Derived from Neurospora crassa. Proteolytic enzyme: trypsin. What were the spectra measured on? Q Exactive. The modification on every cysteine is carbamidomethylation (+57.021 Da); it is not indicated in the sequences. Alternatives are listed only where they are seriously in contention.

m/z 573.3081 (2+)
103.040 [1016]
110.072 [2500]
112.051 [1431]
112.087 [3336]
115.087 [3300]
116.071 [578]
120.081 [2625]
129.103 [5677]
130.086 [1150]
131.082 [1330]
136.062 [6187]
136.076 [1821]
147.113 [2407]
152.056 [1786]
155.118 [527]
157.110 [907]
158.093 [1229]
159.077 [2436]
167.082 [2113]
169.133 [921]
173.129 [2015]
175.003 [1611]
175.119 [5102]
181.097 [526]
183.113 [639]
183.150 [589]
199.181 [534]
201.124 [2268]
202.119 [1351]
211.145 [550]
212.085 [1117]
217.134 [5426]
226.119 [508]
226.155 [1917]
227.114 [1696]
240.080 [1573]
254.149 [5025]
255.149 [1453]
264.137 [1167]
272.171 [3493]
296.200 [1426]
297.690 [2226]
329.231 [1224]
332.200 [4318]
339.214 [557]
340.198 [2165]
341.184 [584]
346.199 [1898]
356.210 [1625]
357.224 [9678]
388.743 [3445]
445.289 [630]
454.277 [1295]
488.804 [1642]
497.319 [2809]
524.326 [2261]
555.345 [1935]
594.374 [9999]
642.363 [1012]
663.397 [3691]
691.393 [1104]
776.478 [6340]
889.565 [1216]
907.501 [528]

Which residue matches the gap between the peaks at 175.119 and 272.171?
The spacing of 97.052 matches proline (P), whose residue mass is 97.053.

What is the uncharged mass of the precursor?
First m/z − 1.00728, then × 2: 1144.602 Da.

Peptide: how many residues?
Its length is 10 residues.

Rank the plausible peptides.
ASLLS[Phospho]PPKPR
Posterior probability: 0.99
Competing matches: none found

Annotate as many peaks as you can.
594.374	y5
175.119	y1
254.149	b3-H2O
332.200	y6-H3PO4²⁺
663.397	y6-H3PO4
272.171	y2
388.743	b8-H3PO4²⁺
112.087	imm(R-NH3)
497.319	y4
159.077	b2
201.124	int SL
524.326	parent-H3PO4²⁺
297.690	y5²⁺
173.129	int SL-CO
226.155	int PK
488.804	y9-H3PO4²⁺
255.149	y2-NH3
131.082	a2
158.093	y1-NH3
889.565	y8-H3PO4
157.110	y1-H2O
183.113	int SL-H2O
445.289	y8-H3PO4²⁺

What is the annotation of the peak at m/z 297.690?
Assignment for m/z 297.690: y5²⁺, i.e. the last 5 residues (PPKPR), charge 2+.

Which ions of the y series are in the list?
y1, y2, y4 and y5.